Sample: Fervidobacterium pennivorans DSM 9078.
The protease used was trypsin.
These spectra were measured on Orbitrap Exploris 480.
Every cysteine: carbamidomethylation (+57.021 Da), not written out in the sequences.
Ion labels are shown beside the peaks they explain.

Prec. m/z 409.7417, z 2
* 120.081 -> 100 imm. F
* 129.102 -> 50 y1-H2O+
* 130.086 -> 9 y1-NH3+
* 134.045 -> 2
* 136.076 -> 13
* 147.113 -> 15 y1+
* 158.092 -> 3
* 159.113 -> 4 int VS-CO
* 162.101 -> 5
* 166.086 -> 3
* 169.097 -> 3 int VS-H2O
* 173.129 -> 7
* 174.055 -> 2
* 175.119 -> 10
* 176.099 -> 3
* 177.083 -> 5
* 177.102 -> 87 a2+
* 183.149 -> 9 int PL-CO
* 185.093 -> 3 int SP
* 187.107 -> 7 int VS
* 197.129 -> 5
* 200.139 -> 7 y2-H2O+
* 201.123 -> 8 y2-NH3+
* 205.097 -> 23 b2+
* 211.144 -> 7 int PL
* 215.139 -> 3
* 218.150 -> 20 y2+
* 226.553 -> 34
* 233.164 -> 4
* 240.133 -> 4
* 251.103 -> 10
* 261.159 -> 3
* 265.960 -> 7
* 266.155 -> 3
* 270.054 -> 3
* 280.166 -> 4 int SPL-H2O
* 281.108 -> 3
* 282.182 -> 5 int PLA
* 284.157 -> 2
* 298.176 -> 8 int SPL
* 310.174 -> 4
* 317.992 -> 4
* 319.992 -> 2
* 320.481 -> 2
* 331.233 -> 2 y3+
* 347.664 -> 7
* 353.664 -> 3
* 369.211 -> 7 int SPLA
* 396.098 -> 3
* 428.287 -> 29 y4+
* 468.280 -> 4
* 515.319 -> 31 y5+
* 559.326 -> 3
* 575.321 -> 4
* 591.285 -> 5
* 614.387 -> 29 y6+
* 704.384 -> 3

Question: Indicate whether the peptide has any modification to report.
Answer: No modifications to list.

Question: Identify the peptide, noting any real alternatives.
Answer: GFVSPLAK
Confidence: very high, 99%
Alternatives: none

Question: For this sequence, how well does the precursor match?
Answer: The calculated m/z comes out at 409.7422, for an error of -1.1 ppm.

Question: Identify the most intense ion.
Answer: The ion at m/z 120.081 is imm. F, corresponding to the immonium ion of phenylalanine.

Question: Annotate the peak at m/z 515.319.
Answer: m/z 515.319 = y5+; the last 5 residues (SPLAK), charge 1+.